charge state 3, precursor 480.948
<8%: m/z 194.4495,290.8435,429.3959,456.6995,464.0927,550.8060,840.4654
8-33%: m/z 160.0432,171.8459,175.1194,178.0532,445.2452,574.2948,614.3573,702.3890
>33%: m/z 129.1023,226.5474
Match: GGVKNLGLKENGVR
Reliability: 90%
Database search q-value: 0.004
From protein: BMP family ABC transporter substrate-binding protein (CBS1_08005, A0ABX5QT34)
Order not shown by the fragments: G1-V3, K4-L8, N11-V13
Fragment annotation: 175.1194 y1, 445.2452 y4, 574.2948 y5, 614.3573 y11 2+, 702.3890 y6

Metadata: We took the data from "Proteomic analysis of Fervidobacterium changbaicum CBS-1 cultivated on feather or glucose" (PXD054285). The sample derives from Fervidobacterium changbaicum. Conditions of this sample: strain: CBS-1; genome: CP026721. The protease used was trypsin. Instrument | Orbitrap Exploris 480.